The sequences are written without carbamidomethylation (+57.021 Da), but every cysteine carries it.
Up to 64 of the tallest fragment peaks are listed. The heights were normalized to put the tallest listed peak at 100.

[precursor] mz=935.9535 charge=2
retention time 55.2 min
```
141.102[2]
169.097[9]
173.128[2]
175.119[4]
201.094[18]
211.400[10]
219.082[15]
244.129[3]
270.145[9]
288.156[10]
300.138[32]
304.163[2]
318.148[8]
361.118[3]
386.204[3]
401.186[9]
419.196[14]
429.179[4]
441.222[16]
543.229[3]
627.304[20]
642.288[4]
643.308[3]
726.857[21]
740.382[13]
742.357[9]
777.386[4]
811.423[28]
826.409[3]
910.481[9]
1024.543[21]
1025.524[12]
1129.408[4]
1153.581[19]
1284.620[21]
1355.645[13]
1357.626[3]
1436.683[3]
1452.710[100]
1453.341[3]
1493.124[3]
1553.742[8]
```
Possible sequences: {"MSVTPAMENVALWHER": "very high"}
Mods: none; Molecular formula: C81H127N23O24S2; Monoisotopic mass: 1869.8866 Da; Precursor mass error: +3.1 ppm; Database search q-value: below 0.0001; Taxon: Brucella abortus; Neutral mass: 1869.892 Da; Residues the ladder does not order: M1-S2
Annotated peaks:
175.119: y(1)
304.163: y(2)
441.222: y(3)
627.304: y(4)
740.382: y(5)
811.423: y(6)
910.481: y(7)
1024.543: y(8)
1153.581: y(9)
1284.620: y(10)
1355.645: y(11)
1452.710: y(12)
726.857: y(12)++
1553.742: y(13)
777.386: y(13)++
219.082: b(2)
318.148: b(3)
419.196: b(4)
300.138: b(3)-H2O
401.186: b(4)-H2O
141.102: internal PA-CO
169.097: internal PA
270.145: internal TPA
288.156: internal SVT
429.179: internal PAME
543.229: internal PAMEN

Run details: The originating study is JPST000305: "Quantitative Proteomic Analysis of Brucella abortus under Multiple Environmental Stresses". The sample was sourced from Brucella abortus. Digestion: trypsin. Instrument used: Q Exactive.